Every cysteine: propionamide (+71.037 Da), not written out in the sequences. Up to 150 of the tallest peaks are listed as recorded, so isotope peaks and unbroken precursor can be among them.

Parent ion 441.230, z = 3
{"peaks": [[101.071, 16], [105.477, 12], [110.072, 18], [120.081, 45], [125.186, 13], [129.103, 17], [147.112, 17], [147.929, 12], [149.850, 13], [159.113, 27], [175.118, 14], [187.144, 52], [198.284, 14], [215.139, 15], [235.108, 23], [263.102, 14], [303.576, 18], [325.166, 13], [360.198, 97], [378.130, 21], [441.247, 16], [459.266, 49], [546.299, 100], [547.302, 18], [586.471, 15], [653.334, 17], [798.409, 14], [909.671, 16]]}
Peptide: TLDFDALSVGQR
Confidence: probable, 90%
Modifications: none; Chemical formula: C57H92N16O20; Calculated mass: 1320.6674 Da; Share of listed intensity explained: 65%; Backbone bonds with an ion: 5 of 11; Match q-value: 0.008; Observed mass: 1320.668 Da; Order taken from the database: T1-L2, D3-L7, G10-Q11
Peak annotations:
101.071 → immonium Q
120.081 → immonium F
175.118 → y1+
187.144 → a2+
215.139 → b2+
235.108 → DF-CO internal
263.102 → DF internal
360.198 → y3+
378.130 → DFD internal
459.266 → y4+
546.299 → y5+
547.302 → y5+ M+1

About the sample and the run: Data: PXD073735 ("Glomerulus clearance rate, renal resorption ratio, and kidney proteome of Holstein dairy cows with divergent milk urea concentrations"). The sample under study is from Bos taurus. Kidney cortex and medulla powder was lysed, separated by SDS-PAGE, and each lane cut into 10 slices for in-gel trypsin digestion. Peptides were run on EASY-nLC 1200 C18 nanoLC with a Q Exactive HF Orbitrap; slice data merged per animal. Conditions of this sample: strain: German Holstein; material: kidney cortex and medulla; medium: total mixed ration, 15% crude protein. Protease: trypsin. The mass spectrometer used for acquisition was Q Exactive HF.